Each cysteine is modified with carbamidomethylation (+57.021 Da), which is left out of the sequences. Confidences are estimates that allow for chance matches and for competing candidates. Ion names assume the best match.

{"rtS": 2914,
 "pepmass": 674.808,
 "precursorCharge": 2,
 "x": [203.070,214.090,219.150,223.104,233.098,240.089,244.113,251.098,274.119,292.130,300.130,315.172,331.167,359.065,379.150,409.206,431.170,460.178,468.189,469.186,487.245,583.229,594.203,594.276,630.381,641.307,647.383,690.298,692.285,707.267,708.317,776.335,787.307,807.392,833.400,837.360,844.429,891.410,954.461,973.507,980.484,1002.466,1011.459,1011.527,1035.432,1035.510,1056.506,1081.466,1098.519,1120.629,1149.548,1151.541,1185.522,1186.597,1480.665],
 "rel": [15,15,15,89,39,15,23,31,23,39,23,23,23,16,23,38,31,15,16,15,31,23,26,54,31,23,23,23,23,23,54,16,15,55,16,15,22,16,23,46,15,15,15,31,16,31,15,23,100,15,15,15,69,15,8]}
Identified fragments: 223.104 = a2, 251.098 = b2, 274.119 = internal-SGF-H2O, 292.130 = internal-SGF, 300.130 = internal-NAN, 431.170 = internal-NANM, 594.276 = y5, 708.317 = y6, 807.392 = y7, 954.461 = y8, 1011.459 = y9, 1081.466 = y10-NH3, 1098.519 = y10, 1185.522 = y11
What it could be:
* YSSGFVNANMMK (high)
Modified residues: none; Chemical formula: C58H89N15O18S2; Calculated monoisotopic mass: 1347.5951 Da; Bond coverage: 7 of 11; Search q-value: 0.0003; Organism: Oncorhynchus mykiss; Neutral mass: 1347.601 Da; Residues the ladder does not order: A8-K12

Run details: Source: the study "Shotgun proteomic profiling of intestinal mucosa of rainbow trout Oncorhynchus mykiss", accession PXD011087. The sample was obtained from Oncorhynchus mykiss. Sample details: material: posterior intestinal mucosa; treatment: Yersinia ruckeri biotype 2 (A7959-11) bath exposure; time: 3 days post exposure; extract: FASP tryptic digest. The protease used was trypsin. The data come from TripleTOF 5600.